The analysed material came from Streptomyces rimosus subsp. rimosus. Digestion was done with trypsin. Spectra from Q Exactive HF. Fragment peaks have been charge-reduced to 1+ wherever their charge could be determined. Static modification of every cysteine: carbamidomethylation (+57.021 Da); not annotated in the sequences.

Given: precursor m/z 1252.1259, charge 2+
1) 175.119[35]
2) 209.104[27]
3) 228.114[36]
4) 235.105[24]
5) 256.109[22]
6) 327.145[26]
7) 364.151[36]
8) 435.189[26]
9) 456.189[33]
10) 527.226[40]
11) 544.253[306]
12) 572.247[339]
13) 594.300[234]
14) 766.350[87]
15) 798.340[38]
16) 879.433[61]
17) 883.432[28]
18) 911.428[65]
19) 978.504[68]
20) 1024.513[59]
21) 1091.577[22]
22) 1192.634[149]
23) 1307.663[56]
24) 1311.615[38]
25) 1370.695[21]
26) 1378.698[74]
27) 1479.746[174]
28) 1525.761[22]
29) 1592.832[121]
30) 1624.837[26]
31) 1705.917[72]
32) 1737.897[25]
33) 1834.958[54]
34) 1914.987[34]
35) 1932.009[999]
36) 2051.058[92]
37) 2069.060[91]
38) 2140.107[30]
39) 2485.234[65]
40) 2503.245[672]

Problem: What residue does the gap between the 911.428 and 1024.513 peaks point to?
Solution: That is a gap of 113.085, so it matches leucine or isoleucine (L/I) (residue mass 113.084).

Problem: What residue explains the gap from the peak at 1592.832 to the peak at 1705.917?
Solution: Difference 113.085, in line with leucine or isoleucine (L/I) (residue mass 113.084).

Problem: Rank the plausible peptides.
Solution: YAEAHPELLTADTIVIGDTGNFR [0.99]

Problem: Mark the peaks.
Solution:
y1+	175.119
internal AH	209.104
b2+	235.105
b3+	364.151
b4+	435.189
a5+	544.253
b5+	572.247
y5+	594.300
y7+	766.350
b7+	798.340
y8+	879.433
a8+	883.432
b8+	911.428
y9+	978.504
b9+	1024.513
y10+	1091.577
y11+	1192.634
y12+	1307.663
b12+	1311.615
y13+	1378.698
y14+	1479.746
b14+	1525.761
y15+	1592.832
b15+	1624.837
y16+	1705.917
b16+	1737.897
y17+	1834.958
y18-NH3+	1914.987
y18+	1932.009
y19-H2O+	2051.058
y19+	2069.060
y20+	2140.107
parent+	2503.245

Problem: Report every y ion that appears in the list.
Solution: y1, y5, y7, y8, y9, y10, y11, y12, y13, y14, y15, y16, y17, y18, y19 and y20.

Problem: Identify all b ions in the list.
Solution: b2, b3, b4, b5, b7, b8, b9, b12, b14, b15 and b16.